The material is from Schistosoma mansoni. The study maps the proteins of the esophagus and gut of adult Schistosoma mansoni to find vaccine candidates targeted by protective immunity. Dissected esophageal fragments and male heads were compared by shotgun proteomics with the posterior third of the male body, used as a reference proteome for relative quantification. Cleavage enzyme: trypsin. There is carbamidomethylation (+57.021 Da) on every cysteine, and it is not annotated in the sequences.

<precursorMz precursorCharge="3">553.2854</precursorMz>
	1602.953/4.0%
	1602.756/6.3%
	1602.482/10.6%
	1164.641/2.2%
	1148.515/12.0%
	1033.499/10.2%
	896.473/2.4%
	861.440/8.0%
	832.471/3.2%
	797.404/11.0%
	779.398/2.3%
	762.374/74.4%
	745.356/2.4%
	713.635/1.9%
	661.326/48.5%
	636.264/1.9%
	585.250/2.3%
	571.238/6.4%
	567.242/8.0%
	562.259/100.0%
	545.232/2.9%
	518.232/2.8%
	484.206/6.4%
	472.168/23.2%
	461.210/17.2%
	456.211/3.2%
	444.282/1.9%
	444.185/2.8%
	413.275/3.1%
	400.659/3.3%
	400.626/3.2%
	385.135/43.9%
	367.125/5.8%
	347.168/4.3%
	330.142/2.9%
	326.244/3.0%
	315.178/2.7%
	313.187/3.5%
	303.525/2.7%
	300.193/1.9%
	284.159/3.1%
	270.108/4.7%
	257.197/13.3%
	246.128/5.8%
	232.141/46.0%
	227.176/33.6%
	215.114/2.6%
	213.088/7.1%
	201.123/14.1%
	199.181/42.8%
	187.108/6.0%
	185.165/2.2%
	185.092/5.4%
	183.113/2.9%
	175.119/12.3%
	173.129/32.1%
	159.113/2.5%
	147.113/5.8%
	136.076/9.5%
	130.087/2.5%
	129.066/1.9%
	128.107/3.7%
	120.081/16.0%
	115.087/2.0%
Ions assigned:
y1+ +R: 175.119
y2+ +G: 232.141
y3+ +D: 347.168
y4+ +N: 461.210
y5+ +T: 562.259
y6+ +V: 661.326
y7+ +T: 762.374
y8+ +V: 861.440
y10+ +GD: 1033.499
y11+ +D: 1148.515
b2+ +LL: 227.176
b3+ +V: 326.244
b4+ +S: 413.275
b8+: 797.404
b9+ +V: 896.473
y2-NH3+: 215.114
y3-NH3+: 330.142
y4-NH3+: 444.185
y5-NH3+: 545.232
b8-H2O+: 779.398
a2+: 199.181
int(VS-CO): 159.113
int(VT-CO): 173.129
int(VT-H2O): 183.113
int(SP): 185.092
int(VS): 187.108
int(VT): 201.123
int(PD): 213.088
int(PDG): 270.108
int(VSP): 284.159
int(LVS): 300.193
int(PDGD): 385.135
int(PDGDV): 484.206
int(PDGDVT): 585.250
Assignment: LLVSPDGDVTVTNDGR (99%)
Formula: C69H116N20O27
Bonds covered: 13 of 15
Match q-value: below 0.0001